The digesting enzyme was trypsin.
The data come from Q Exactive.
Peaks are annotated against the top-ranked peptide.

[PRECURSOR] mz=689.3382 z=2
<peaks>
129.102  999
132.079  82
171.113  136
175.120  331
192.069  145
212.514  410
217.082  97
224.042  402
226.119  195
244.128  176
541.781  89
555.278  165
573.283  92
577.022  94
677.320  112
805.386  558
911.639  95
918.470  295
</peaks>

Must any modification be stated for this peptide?
The answer is no.

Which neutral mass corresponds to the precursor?
1376.662 Da, the result of (m/z minus 1.00728) times 2.

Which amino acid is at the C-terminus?
Arginine, symbol R.

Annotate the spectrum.
y_1 175.120; b_2 217.082; b_5-H2O 555.278; b_5 573.283; y_5 677.320; y_6 805.386; y_7 918.470

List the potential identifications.
1. TDDKIQELMER	99%

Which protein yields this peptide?
Succinate dehydrogenase flavoprotein subunit (sdhA, P08065), residues 475 to 485.

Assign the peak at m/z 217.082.
The m/z 217.082 peak is b_2, meaning the first 2 residues (TD), charge 1+.